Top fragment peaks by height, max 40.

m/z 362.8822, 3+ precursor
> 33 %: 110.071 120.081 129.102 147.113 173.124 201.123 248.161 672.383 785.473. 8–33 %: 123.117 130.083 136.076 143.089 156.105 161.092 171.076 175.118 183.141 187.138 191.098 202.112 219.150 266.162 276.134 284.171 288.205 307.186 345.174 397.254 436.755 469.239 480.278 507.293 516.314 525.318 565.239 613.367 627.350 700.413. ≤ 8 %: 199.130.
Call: ITSLFQIHK - 99%
PTMs: none
Monoisotopic mass: 1085.6233 Da
Precursor mass error: +1.3 ppm
Matched intensity: 48%
Bond coverage: 7 of 8
Observed mass: 1085.625 Da
Residues the ladder does not order: I1-T2
Peak annotations:
mz,ion
110.071,imm(H)
120.081,imm(F)
129.102,y1-H2O
147.113,y1
199.130,y3(2+)
266.162,y2-H2O
284.171,y2
397.254,y3
436.755,y7(2+)
525.318,y4
672.383,y5
785.473,y6

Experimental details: Enzymatic digestion was performed using trypsin.